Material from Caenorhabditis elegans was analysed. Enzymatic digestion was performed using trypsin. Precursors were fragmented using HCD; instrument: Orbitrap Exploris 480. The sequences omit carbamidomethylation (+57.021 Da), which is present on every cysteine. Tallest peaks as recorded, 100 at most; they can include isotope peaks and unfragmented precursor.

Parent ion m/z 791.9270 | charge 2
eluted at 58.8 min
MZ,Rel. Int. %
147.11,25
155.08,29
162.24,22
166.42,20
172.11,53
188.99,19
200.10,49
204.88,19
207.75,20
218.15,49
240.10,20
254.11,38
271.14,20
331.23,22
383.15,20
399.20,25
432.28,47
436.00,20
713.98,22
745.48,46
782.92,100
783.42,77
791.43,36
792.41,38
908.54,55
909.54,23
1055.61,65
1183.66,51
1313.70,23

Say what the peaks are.
147.11 y1, 218.15 y2, 331.23 y3, 432.28 y4, 745.48 y7, 908.54 y8, 1055.61 y9, 1183.66 y10, 200.10 b2, 271.14 b3, 254.11 b3-NH3, 383.15 b4-NH3, 172.11 a2, 782.92 parent-H2O++, 783.42 parent-H2O++ 13C, 909.54 y8 13C

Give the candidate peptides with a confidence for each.
QAAEQFYSLLTLAK [very high]

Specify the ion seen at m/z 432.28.
The ion at m/z 432.28 is y4, corresponding to the last 4 residues (TLAK), charge 1+.